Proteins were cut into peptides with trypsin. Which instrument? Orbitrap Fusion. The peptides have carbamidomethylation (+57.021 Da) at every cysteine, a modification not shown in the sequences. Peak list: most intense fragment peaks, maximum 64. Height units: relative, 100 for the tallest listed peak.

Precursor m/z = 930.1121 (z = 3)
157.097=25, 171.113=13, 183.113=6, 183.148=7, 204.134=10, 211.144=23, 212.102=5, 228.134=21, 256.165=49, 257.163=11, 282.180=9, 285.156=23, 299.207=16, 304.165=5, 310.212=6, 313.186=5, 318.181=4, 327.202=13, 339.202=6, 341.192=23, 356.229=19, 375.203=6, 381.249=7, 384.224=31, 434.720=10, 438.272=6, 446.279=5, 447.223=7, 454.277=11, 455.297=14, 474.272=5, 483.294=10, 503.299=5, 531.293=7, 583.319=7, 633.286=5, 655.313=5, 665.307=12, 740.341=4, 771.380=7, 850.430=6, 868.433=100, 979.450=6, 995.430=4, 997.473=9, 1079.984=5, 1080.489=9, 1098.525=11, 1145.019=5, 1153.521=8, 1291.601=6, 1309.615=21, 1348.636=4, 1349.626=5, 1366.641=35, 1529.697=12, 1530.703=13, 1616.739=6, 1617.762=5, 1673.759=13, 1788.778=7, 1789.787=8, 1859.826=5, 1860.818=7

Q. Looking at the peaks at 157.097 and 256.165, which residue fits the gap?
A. The step is 99.068; valine (V) has residue mass 99.068 and matches it.

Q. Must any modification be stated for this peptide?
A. No, there is none to report.

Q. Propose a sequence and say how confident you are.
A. GVVAGVFGLEADGSYGPNTEPGMELHGK
Reliability: 99%

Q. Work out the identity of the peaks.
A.
m/z 868.433: y8
m/z 256.165: b3
m/z 1366.641: y13
m/z 384.224: b5
m/z 157.097: b2
m/z 341.192: y3
m/z 1309.615: y12
m/z 228.134: int. VAG
m/z 356.229: a5
m/z 299.207: a4
m/z 455.297: a6
m/z 1530.703: y14 M+1
m/z 171.113: int. VA
m/z 327.202: b4
m/z 1673.759: y16
m/z 1529.697: y14
m/z 665.307: int. PGMELH
m/z 454.277: y4
m/z 1098.525: y10
m/z 434.720: y8^2
m/z 483.294: b6
m/z 204.134: y2
m/z 997.473: y9
m/z 1080.489: y21^2 M+1
m/z 1789.787: y17 M+1
m/z 1153.521: y22^2
m/z 771.380: y7
m/z 583.319: y5
m/z 1860.818: y18 M+1
m/z 1788.778: y17
m/z 447.223: int. FGLE
m/z 850.430: y8-H2O
m/z 375.203: int. AGVF
m/z 1616.739: y15
m/z 1291.601: y12-H2O
m/z 1859.826: y18
m/z 1079.984: y21^2
m/z 655.313: y12^2
m/z 212.102: int. PN
m/z 1145.019: y22-NH3^2
m/z 304.165: int. GVF
m/z 318.181: int. FGL
m/z 1348.636: y13-H2O

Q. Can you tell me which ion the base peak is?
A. The peak at m/z 868.433 is assigned to y8, which represents the last 8 residues (PGMELHGK), charge 1+.

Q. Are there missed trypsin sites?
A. Missed sites: 0.